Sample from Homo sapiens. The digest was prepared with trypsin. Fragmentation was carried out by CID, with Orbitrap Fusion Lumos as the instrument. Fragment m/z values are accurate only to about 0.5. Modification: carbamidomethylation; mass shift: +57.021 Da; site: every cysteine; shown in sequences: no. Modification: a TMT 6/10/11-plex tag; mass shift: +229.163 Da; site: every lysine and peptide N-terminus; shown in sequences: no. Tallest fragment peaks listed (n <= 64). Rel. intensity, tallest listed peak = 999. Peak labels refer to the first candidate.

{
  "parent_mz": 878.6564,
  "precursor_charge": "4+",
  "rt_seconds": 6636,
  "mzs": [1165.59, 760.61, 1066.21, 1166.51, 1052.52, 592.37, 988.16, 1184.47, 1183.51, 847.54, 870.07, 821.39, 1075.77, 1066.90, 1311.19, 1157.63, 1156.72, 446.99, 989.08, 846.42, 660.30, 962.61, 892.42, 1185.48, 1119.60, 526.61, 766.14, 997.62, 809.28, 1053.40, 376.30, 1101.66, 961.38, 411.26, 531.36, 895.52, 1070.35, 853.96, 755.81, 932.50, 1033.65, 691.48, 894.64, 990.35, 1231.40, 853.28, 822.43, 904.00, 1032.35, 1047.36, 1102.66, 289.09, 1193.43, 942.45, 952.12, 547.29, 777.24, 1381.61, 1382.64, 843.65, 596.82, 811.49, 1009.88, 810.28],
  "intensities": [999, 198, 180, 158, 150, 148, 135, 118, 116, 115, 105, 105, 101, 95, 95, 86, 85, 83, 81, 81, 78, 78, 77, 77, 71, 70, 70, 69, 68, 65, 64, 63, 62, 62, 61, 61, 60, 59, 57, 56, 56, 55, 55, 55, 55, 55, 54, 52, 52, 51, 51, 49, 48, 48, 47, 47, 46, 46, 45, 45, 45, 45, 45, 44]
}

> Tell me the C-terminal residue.
Arginine (R)

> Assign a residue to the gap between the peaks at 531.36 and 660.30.
The interval measures 128.94 and matches glutamate (E), residue mass 129.04.

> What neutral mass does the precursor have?
It is 3510.596 Da, since (m/z − 1.00728) × 4 gives that value.

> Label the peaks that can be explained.
289.09 -> y2; 446.99 -> b5++; 531.36 -> y4; 592.37 -> b7++; 596.82 -> y8++; 660.30 -> y5; 760.61 -> y11++; 821.39 -> b4; 822.43 -> b4 isotope; 846.42 -> y6; 847.54 -> b12++; 853.28 -> y13++; 892.42 -> b5; 904.00 -> b13++; 932.50 -> b14++; 988.16 -> b15-H2O++; 1052.52 -> b6; 1053.40 -> b6 isotope; 1066.21 -> y17++; 1183.51 -> b7; 1381.61 -> b9; 1382.64 -> b9 isotope

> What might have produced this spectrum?
1. QWNYACMPTPQSLGEPTECWWEEINR - 0.99